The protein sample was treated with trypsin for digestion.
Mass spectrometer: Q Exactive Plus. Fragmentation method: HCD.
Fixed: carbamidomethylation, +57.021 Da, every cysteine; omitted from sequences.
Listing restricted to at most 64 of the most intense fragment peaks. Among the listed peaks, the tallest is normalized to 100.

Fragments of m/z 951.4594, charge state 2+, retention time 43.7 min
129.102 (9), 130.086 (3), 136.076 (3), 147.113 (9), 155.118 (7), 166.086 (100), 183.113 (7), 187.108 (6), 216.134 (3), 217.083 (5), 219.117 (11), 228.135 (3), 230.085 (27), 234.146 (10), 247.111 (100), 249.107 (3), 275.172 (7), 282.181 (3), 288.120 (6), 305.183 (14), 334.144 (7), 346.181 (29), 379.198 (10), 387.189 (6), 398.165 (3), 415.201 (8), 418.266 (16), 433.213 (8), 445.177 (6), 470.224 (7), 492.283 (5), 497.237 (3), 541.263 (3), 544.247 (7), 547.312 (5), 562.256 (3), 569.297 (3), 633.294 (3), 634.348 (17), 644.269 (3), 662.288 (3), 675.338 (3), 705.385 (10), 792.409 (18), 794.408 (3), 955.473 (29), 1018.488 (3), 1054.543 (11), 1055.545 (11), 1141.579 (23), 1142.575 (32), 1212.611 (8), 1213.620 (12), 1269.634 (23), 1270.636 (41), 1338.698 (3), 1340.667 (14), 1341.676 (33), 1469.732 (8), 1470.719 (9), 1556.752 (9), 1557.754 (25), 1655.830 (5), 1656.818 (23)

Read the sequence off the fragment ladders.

The precursor appears at m/z 951.4594 with charge 2+; its neutral mass is 1900.904 Da.

The y series is read from the C-terminus and starts from water plus a proton (19.018):
y1 147.113: +128.095 = K
y2 234.146: +87.033 = S
y3 305.183: +71.037 = A
y4 418.266: +113.083 = L/I
y5 547.312: +129.046 = E
y6 634.348: +87.036 = S
y7 705.385: +71.037 = A
y8 792.409: +87.024 = S
y9 955.473: +163.064 = Y
y10 1054.543: +99.070 = V
y11 1141.579: +87.036 = S
y12 1212.611: +71.032 = A
y13 1269.634: +57.023 = G
y14 1340.667: +71.033 = A
y16 1556.752: +216.085 = possibly D + T, or E + S (order not shown)
y17 1655.830: +99.078 = V
Remainder from the last y ion to MH+: 246.08 = possibly D + M (order not shown)

b series read N-terminus first; origin at a proton (1.007):
b2 247.111: +246.104 = possibly M(+15.99) + V (order not shown)
b3 346.181: +99.070 = V
b4 433.213: +87.032 = S
b5 562.256: +129.043 = E
b6 633.294: +71.038 = A

The steps fix [246.104 Da]VSEAGASVYSASELASK, where a mass stands for residues that they leave open. Mass does not tell L from I, so L stands for either.

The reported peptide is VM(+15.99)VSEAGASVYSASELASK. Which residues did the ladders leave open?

- VM(+15.99): calculated 246.104, observed 246.104
The peptide's calculated mass is 1900.909 Da.

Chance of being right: 99%
Peaks accounted for:
247.111 → b2
1142.575 → y11+i
346.181 → b3
955.473 → y9
1141.579 → y11
1269.634 → y13
792.409 → y8
634.348 → y6
418.266 → y4
305.183 → y3
1340.667 → y14
1213.620 → y12+i
1055.545 → y10+i
1054.543 → y10
219.117 → a2
234.146 → y2
705.385 → y7
1556.752 → y16
129.102 → y1-H2O
147.113 → y1
1212.611 → y12
1469.732 → y15
433.213 → b4
415.201 → b4-H2O
334.144 → internal M(+15.99)VS
183.113 → b2-CH4SO
544.247 → b5-H2O
187.108 → internal VS
288.120 → internal SEA
387.189 → internal VSEA
1655.830 → y17
547.312 → y5
217.083 → internal SE
633.294 → b6
216.134 → y2-H2O
569.297 → b6-CH4SO
562.256 → b5
282.181 → b3-CH4SO
136.076 → immonium Y
130.086 → y1-NH3